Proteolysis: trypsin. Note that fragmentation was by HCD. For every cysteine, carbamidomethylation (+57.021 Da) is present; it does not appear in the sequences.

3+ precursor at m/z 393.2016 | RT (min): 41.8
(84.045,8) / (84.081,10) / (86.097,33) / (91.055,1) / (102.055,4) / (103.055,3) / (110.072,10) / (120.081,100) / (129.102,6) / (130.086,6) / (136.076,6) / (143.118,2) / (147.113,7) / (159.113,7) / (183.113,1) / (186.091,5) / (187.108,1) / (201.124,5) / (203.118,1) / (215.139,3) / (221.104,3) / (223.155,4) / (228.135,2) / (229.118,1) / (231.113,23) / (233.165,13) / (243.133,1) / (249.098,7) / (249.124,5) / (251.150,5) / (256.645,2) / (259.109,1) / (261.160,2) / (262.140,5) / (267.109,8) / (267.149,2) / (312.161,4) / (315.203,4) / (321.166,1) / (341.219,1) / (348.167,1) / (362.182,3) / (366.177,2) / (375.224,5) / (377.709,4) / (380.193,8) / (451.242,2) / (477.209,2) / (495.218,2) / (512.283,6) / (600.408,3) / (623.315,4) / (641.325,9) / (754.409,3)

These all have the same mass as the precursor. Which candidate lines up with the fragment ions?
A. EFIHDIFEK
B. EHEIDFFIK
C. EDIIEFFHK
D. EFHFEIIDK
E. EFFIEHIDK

Option E, EFFIEHIDK. Count of matched b and y ions: 2 for A, 2 for B, 1 for C, 4 for D and 10 for E.

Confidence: confident, 99%
Peak identities: {"120.081": "Imm-F", "86.097": "Imm-L/I", "233.165": "int(FI-CO)", "84.081": "Imm-K-NH3", "110.072": "Imm-H", "641.325": "y5", "84.045": "Imm-E-H2O", "267.109": "int(EH)", "380.193": "int(IEH)", "249.098": "int(EH-H2O)", "147.113": "y1", "129.102": "y1-H2O", "512.283": "y4", "130.086": "y1-NH3", "262.140": "y2", "201.124": "int(ID-CO)", "375.224": "y3", "251.150": "int(HI)", "249.124": "a2", "223.155": "int(HI-CO)", "377.709": "y6 2+", "102.055": "a1", "623.315": "y5-H2O", "312.161": "y5-H2O 2+", "215.139": "int(IE-CO)", "754.409": "y6", "362.182": "int(IEH-H2O)", "256.645": "y4 2+", "495.218": "int(EHID)", "366.177": "int(HID)", "451.242": "y7 2+", "261.160": "int(FI)", "259.109": "b2-H2O", "321.166": "y5 2+", "229.118": "int(ID)", "243.133": "int(IE)"}